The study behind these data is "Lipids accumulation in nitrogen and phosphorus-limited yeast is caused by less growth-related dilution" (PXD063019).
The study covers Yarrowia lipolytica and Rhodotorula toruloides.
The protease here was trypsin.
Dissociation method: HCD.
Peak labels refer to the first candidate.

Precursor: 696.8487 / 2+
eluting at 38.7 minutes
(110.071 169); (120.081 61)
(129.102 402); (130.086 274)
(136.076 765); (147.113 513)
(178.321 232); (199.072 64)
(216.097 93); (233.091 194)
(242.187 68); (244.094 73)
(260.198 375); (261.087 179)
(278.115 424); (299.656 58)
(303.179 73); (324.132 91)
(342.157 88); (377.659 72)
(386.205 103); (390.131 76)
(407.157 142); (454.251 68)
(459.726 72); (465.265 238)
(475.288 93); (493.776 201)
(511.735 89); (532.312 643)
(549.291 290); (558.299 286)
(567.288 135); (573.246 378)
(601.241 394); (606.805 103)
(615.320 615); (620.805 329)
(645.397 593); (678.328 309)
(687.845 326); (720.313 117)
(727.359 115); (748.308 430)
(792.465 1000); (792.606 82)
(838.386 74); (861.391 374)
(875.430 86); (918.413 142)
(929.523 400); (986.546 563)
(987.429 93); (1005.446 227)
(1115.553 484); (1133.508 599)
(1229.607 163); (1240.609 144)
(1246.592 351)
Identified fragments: immonium H (110.071) | immonium F (120.081) | y1-H2O (129.102) | y1-NH3 (130.086) | immonium Y (136.076) | y1 (147.113) | int. SQ (216.097) | y2-H2O (242.187) | int. NE (244.094) | y2 (260.198) | b2-NH3 (261.087) | b2 (278.115) | int. EGH (324.132) | int. GHF (342.157) | int. LGSQ (386.205) | b3-NH3 (390.131) | b3 (407.157) | y8²⁺ (465.265) | y4 (475.288) | y9²⁺ (493.776) | y5 (532.312) | y10-H2O²⁺ (549.291) | y10²⁺ (558.299) | a5 (573.246) | b5 (601.241) | y11-NH3²⁺ (606.805) | y11²⁺ (615.320) | y6 (645.397) | precursor-H2O²⁺ (687.845) | a6 (720.313) | b6 (748.308) | y7 (792.465) | b7 (861.391) | b8 (918.413) | y8 (929.523) | y9 (986.546) | b9-H2O (987.429) | b9 (1005.446) | b10 (1133.508) | b11 (1246.592)
Sequences that fit:
  YNEGHFLGSQIK [0.99]
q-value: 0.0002 | Precursor neutral mass: 1391.683 Da